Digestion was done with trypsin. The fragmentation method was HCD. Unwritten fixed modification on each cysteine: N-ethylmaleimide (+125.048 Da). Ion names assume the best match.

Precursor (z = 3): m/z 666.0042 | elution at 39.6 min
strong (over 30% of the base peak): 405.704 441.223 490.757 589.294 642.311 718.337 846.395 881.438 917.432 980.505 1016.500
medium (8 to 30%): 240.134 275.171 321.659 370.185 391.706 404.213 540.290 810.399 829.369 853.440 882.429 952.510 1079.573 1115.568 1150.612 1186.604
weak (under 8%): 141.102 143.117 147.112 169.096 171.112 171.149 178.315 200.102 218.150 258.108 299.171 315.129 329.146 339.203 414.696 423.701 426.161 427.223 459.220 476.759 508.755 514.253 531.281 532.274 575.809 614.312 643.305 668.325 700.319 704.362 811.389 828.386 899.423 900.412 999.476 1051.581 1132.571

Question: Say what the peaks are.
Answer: 141.102 internal-PA-28, 143.117 internal-AV-28, 147.112 y1, 169.096 internal-PA, 171.112 internal-AV, 200.102 internal-AQ, 218.150 y2, 240.134 internal-PAA, 258.108 internal-QE, 275.171 y3, 299.171 internal-VAQ, 315.129 internal-QEG, 321.659 b6(2+), 329.146 internal-AQE, 339.203 internal-PAAV, 370.185 b7(2+), 404.213 y4, 405.704 b8(2+), 414.696 y8-18(2+), 423.701 y8(2+), 441.223 b9(2+), 459.220 y9(2+), 490.757 b10(2+), 508.755 y10(2+), 514.253 b5, 531.281 b11-18(2+), 532.274 y5, 540.290 b11(2+), 575.809 b12(2+), 589.294 y6, 614.312 a6, 642.311 b6, 704.362 b14(2+), 718.337 y7, 810.399 b8, 828.386 y8-18, 829.369 y8-17, 846.395 y8, 853.440 a9, 881.438 b9, 899.423 y9-18, 900.412 y9-17, 917.432 y9, 952.510 a10, 980.505 b10, 999.476 y10-17, 1016.500 y10, 1051.581 a11, 1079.573 b11, 1115.568 y11, 1150.612 b12, 1186.604 y12

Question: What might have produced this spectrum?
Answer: RGWGGQPAAVVAQEGQEGAK
Probability correct: 99%

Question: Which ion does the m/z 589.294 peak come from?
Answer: The identity of the m/z 589.294 peak is y6: the last 6 residues (GQEGAK), charge 1+.